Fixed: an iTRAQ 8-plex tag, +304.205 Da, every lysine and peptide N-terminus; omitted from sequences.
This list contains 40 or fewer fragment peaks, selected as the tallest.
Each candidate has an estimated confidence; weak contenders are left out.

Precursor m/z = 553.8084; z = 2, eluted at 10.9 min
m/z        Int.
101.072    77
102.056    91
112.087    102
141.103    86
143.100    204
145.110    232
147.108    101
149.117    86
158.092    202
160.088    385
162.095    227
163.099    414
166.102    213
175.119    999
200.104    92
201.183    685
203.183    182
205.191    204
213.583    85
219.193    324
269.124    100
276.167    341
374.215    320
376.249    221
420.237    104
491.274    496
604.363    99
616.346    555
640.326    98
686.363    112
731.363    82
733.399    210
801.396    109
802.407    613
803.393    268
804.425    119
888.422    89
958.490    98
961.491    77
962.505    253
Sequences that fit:
1. ADLEAQR (confidence 0.99)
Modifications: only the fixed ones
Bond coverage: 6 of 6
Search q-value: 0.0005
Neutral mass: 1105.602 Da
Ion assignments: 101.072 -> imm. Q, 102.056 -> imm. E, 112.087 -> imm. R-NH3, 158.092 -> y1-NH3, 175.119 -> y1, 374.215 -> y3, 376.249 -> b1, 491.274 -> b2, 604.363 -> b3, 616.346 -> y5, 731.363 -> y6, 733.399 -> b4, 804.425 -> b5

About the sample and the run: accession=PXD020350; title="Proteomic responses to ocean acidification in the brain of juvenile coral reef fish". Organism of origin: Acanthochromis polyacanthus. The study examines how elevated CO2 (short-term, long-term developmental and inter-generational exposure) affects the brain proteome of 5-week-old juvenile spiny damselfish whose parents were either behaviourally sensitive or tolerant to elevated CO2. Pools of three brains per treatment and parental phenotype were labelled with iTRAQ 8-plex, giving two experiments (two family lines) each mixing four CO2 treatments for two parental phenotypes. Proteins were cut into peptides with trypsin. The measurements were made on Q Exactive HF.